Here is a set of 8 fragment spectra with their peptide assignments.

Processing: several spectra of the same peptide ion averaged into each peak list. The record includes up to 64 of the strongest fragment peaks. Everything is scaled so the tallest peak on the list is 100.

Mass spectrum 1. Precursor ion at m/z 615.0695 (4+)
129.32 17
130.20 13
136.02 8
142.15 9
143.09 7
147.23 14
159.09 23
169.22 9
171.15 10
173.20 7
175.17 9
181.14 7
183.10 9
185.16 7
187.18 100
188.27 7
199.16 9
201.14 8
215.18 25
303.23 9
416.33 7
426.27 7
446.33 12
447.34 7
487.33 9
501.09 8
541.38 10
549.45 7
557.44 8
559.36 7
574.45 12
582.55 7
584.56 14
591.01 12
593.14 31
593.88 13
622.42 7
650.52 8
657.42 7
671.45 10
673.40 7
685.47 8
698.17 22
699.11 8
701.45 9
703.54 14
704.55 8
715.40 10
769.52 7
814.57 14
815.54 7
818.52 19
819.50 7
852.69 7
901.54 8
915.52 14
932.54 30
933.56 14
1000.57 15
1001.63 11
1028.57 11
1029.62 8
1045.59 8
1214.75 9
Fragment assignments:
- y1, 147.23
- immonium W, 159.09
- a2, 187.18
- b2, 215.18
- y3, 446.33
- y4-NH3, 557.44
- y4, 574.45
- y10++, 622.42
- b17+++, 671.45
- y5-H2O, 685.47
- b12-H2O++, 698.17
- y5, 703.54
- y5 isotope, 704.55
- y11++, 715.40
- y6, 818.52
- y6 isotope, 819.50
- b8, 915.52
- y7, 932.54
- y7 isotope, 933.56
- b9 or y8-NH3, 1028.57
- y8, 1045.59
- b10, 1214.75
Rank 1: TIVTEPHHIWPTLNDEQWLK
Certainty: confident, 99%
Next best: none
Mods: none | Molecular formula: C114H169N29O32 | Theoretical neutral mass: 2456.2488 Da | Bond coverage: 11 of 19

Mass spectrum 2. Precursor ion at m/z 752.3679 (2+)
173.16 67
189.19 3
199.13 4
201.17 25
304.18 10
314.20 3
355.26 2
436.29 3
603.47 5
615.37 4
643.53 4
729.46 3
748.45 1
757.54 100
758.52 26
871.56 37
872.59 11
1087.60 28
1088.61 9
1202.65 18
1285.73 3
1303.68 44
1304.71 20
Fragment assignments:
- a2, 173.16
- b2, 201.17
- y2, 304.18
- y8++, 436.29
- y5, 603.47
- b6-H2O, 615.37
- b7-H2O, 729.46
- y7, 757.54
- y7 isotope, 758.52
- y8, 871.56
- y8 isotope, 872.59
- y10, 1087.60
- y10 isotope, 1088.61
- y11, 1202.65
- y12-H2O, 1285.73
- y12, 1303.68
- y12 isotope, 1304.71
Rank 1: TVTDSENPGISVER
Certainty: confident, 99%
Next best: none
Mods: none | Molecular formula: C61H102N18O26 | Theoretical neutral mass: 1502.7213 Da | Bond coverage: 7 of 13

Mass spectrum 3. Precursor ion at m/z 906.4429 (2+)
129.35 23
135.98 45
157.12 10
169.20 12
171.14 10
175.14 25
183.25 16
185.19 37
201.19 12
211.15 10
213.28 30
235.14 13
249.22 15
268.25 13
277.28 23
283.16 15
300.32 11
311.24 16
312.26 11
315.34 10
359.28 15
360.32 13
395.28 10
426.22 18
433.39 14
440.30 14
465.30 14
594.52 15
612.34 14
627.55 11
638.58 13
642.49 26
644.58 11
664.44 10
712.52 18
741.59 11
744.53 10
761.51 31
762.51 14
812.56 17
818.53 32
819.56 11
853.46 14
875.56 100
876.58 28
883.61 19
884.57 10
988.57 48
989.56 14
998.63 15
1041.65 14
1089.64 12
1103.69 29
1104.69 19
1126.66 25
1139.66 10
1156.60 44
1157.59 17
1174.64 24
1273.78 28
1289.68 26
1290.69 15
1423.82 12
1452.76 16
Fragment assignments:
- y1-H2O, 157.12
- y1, 175.14
- a2, 185.19
- b2, 213.28
- b3, 360.32
- y5, 664.44
- y6-NH3, 744.53
- y6, 761.51
- y6 isotope, 762.51
- y7, 818.53
- y7 isotope, 819.56
- y8, 875.56
- y8 isotope, 876.58
- y9, 988.57
- y9 isotope, 989.56
- y10, 1103.69
- y10 isotope, 1104.69
- y11, 1174.64
- y12, 1289.68
- y12 isotope, 1290.69
- y13, 1452.76
Rank 1: VLFYDADIGGPPMNFR
Certainty: confident, 99%
Next best: none
Mods: none | Molecular formula: C84H122N20O23S | Theoretical neutral mass: 1810.8712 Da | Bond coverage: 11 of 15

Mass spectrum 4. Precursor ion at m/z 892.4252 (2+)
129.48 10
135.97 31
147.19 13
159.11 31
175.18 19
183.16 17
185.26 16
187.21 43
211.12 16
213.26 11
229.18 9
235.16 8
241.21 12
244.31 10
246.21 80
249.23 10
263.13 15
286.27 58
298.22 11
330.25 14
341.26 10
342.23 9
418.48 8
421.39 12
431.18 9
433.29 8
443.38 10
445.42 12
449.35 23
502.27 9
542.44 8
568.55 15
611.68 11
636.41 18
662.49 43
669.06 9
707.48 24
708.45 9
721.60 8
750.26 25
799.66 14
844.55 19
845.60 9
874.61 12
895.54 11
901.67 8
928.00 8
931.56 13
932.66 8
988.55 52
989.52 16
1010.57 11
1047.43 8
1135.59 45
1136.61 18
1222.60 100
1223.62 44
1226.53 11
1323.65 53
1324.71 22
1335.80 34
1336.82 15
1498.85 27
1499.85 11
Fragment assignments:
- a2, 159.11
- y1, 175.18
- b2, 187.21
- y2-NH3, 229.18
- y2, 246.21
- b3, 286.27
- a4, 421.39
- b4, 449.35
- y11++, 568.55
- y6, 636.41
- y7, 707.48
- y7 isotope, 708.45
- y15++, 799.66
- y8, 844.55
- y8 isotope, 845.60
- y9, 931.56
- y9 isotope, 932.66
- y10, 988.55
- y10 isotope, 989.52
- y11, 1135.59
- y11 isotope, 1136.61
- y12, 1222.60
- y12 isotope, 1223.62
- y13, 1335.80
- y13 isotope, 1336.82
- y14, 1498.85
- y14 isotope, 1499.85
Rank 1: SVVYLSFGSHASMGDAR
Certainty: confident, 99%
Next best: none
Mods: none | Molecular formula: C77H118N22O25S | Theoretical neutral mass: 1782.8359 Da | Bond coverage: 12 of 16

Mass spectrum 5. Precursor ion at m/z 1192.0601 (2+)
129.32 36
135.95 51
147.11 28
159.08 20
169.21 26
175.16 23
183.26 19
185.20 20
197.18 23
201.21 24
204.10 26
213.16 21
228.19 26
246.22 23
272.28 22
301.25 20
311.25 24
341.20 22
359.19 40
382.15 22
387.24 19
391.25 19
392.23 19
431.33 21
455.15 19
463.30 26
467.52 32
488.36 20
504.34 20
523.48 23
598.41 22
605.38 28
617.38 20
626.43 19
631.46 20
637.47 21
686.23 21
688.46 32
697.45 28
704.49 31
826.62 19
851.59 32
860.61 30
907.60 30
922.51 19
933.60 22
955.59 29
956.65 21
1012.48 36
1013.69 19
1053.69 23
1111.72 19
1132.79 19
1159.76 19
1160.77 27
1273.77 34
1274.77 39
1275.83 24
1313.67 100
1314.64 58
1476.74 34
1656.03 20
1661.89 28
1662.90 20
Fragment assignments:
- y1-H2O, 129.32
- immonium Y, 135.95
- y1, 147.11
- b2, 159.08
- b3-H2O, 228.19
- b3, 246.22
- y3-H2O, 341.20
- y3, 359.19
- b4-H2O, 391.25
- y4, 488.36
- b5-H2O, 504.34
- b6-H2O, 605.38
- y5, 617.38
- y6, 688.46
- b7-H2O, 704.49
- y7, 851.59
- b9, 907.60
- y8, 922.51
- b10-NH3, 1053.69
- y20-H2O++, 1132.79
- y11, 1313.67
- y12, 1476.74
- y14, 1661.89
- y14 isotope, 1662.90
Rank 1: TGSYLTVNAYPFFAYAEEPDK
Certainty: confident, 99%
Next best: none
Mods: none | Molecular formula: C112H155N23O35 | Theoretical neutral mass: 2382.1056 Da | Bond coverage: 12 of 20

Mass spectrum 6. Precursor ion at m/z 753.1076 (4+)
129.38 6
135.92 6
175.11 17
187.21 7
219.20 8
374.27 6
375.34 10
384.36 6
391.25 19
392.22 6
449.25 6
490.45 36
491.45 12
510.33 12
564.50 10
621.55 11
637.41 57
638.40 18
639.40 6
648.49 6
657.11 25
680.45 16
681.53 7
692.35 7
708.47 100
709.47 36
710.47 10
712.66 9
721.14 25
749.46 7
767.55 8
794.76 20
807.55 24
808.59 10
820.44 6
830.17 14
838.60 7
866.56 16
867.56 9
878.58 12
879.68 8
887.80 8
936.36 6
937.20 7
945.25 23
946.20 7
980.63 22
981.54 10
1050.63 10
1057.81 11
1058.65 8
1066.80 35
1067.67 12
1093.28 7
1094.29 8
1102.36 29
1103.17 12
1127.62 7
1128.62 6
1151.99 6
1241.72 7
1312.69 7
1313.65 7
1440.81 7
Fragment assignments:
- y1, 175.11
- y3-NH3, 374.27
- b7++, 384.36
- y3, 391.25
- y3 isotope, 392.22
- y4, 490.45
- y4 isotope, 491.45
- b4, 510.33
- b10++, 564.50
- b11++, 621.55
- y5, 637.41
- y5 isotope, 638.40
- b12++, 657.11
- b6, 680.45
- b6 isotope, 681.53
- y6, 708.47
- y6 isotope, 709.47
- b13++, 721.14
- b7-H2O, 749.46
- b7, 767.55
- b14++, 794.76
- y7, 807.55
- y7 isotope, 808.59
- b15++, 830.17
- a8, 838.60
- b8, 866.56
- b8 isotope, 867.56
- y8, 878.58
- y8 isotope, 879.68
- b16++, 887.80
- b17++, 945.25
- b9, 980.63
- b9 isotope, 981.54
- y10, 1050.63
- b20-H2O++, 1057.81
- b20++, 1066.80
- b21-H2O++, 1093.28
- b21++, 1102.36
- b10, 1127.62
- b10 isotope, 1128.62
- b11, 1241.72
- b12, 1312.69
- b13, 1440.81
Rank 1: RHTDGISVNFNAQFADDAGDAVAFVSER
Certainty: confident, 99%
Next best: none
Mods: none | Molecular formula: C129H193N39O45 | Theoretical neutral mass: 3008.4013 Da | Bond coverage: 21 of 27

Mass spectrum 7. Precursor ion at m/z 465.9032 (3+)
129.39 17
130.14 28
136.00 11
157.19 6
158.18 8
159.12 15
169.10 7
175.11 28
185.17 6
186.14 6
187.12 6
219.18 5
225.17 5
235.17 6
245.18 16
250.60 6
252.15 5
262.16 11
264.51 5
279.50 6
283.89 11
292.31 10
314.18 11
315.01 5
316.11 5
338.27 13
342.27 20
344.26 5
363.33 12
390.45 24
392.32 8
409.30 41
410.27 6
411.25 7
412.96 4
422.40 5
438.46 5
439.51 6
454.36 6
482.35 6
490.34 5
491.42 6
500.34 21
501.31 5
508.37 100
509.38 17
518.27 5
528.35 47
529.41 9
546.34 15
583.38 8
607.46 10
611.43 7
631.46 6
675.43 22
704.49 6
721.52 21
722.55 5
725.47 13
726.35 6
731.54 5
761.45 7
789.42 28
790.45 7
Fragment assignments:
- y1-H2O, 157.19
- y1-NH3, 158.18
- immonium W, 159.12
- y1, 175.11
- a2, 186.14
- y2-NH3, 245.18
- y2, 262.16
- b6++, 338.27
- b4, 342.27
- y3, 409.30
- y3 isotope, 410.27
- y4-H2O, 490.34
- a5, 500.34
- y4, 508.37
- y4 isotope, 509.38
- b5, 528.35
- b5 isotope, 529.41
- y5, 607.46
- b6, 675.43
- y6-NH3, 704.49
- y6, 721.52
- y6 isotope, 722.55
- b7, 789.42
- b7 isotope, 790.45
Rank 1: RGGAWM[+15.9949]NVVFSR
Certainty: confident, 99%
Next best: none
Mods: oxidation on M6 | Molecular formula: C61H94N20O16S | Theoretical neutral mass: 1394.6877 Da | Bond coverage: 8 of 11

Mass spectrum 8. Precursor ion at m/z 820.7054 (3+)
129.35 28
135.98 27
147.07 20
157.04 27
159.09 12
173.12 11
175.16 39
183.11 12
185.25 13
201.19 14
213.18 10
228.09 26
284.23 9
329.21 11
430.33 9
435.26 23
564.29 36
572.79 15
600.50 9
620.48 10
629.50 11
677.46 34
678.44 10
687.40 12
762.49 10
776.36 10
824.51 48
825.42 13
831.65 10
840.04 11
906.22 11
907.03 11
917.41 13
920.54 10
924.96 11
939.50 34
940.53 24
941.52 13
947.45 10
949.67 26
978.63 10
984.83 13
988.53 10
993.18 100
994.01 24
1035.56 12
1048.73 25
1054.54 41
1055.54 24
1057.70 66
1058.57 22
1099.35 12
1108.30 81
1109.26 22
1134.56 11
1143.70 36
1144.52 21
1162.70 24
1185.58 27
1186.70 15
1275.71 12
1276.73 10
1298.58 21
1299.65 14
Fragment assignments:
- a2, 147.07
- y1 or b2, 175.16
- b3-H2O, 228.09
- b4-H2O, 329.21
- y3, 435.26
- y4, 564.29
- b12-H2O++, 629.50
- y5, 677.46
- y5 isotope, 678.44
- y6, 824.51
- y6 isotope, 825.42
- y14++, 906.22
- b9, 920.54
- y7, 939.50
- y7 isotope, 940.53
- y15++, 949.67
- y16++, 993.18
- y17-H2O++, 1048.73
- y8, 1054.54
- y8 isotope, 1055.54
- y17++, 1057.70
- y18++, 1108.30
- b20-H2O++ or y19-H2O++, 1134.56
- y19++ or b20++, 1143.70
- b11, 1162.70
- y9, 1185.58
- y9 isotope, 1186.70
- b12, 1275.71
- b12 isotope, 1276.73
- y10, 1298.58
- y10 isotope, 1299.65
Rank 1: SSATESSNRLELMDDFLEMER
Certainty: confident, 99%
Next best: none
Mods: none | Molecular formula: C100H162N28O40S2 | Theoretical neutral mass: 2459.0945 Da | Bond coverage: 14 of 20

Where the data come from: The analysed material came from Zea mays. Which fragmentation method? HCD. Expect fragment mass errors of up to 0.5 m/z.